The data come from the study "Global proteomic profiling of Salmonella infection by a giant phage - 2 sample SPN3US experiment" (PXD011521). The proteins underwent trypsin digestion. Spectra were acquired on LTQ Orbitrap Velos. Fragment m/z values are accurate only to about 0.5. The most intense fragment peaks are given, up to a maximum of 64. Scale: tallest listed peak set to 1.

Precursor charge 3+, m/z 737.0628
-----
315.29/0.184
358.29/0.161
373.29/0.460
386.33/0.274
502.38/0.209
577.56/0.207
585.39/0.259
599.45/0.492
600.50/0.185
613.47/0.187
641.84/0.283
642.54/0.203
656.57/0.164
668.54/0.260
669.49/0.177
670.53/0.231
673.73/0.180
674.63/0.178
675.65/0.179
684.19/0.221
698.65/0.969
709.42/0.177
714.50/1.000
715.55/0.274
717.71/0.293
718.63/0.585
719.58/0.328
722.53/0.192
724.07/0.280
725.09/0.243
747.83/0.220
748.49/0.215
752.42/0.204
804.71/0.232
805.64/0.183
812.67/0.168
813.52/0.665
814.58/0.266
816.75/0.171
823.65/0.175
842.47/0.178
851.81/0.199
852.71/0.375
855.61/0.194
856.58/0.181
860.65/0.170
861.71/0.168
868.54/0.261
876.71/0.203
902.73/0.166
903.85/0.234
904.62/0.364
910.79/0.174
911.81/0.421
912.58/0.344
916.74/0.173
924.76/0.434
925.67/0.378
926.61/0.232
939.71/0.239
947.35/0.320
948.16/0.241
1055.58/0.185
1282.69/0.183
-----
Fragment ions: y3 at 373.29, y4 at 502.38, y5 at 599.45, y6 at 714.50, y7 at 813.52, y8 at 926.61, y9 at 1055.58, y17 2+ at 876.71, b9 at 855.61, b13 2+ at 577.56, b14 at 1282.69, b14 2+ at 641.84, b15 2+ at 698.65, b7 or y11 2+ at 613.47, y5 13C at 600.50, y6 13C at 715.55, y7 13C at 814.58
ID: VAASQGVELGAGIEIVDPEVVR at M+1
Confidence in the match: about even, 40%
Alternative assignments: n/a